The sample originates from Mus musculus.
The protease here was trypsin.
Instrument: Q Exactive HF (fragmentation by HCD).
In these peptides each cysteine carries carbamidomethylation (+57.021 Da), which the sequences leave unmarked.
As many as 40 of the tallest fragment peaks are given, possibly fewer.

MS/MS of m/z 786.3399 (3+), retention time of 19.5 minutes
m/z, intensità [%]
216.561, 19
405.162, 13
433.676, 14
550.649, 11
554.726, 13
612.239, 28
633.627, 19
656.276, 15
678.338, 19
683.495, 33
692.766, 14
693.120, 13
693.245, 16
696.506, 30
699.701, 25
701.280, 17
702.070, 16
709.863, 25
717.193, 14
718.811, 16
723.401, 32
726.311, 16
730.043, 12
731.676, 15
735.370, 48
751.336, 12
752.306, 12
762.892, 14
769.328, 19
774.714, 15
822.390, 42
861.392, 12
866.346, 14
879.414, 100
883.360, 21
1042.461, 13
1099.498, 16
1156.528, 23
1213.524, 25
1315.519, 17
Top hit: [Carbamyl]-HSSGGGSRGGSSSGGGYGSGGGGSSSVK - 35%
Precursor neutral mass: 2355.998 Da
Fragment matches: 678.338 y8, 735.370 y9, 822.390 y10, 879.414 y11, 1042.461 y12, 1099.498 y13, 1156.528 y14, 1213.524 y15, 726.311 y27^3+, 769.328 b8, 883.360 b10, 1315.519 b16, 861.392 y11-H2O, 751.336 b8-H2O, 752.306 b8-NH3, 405.162 b9-NH3^2+, 866.346 b10-NH3, 433.676 b10-NH3^2+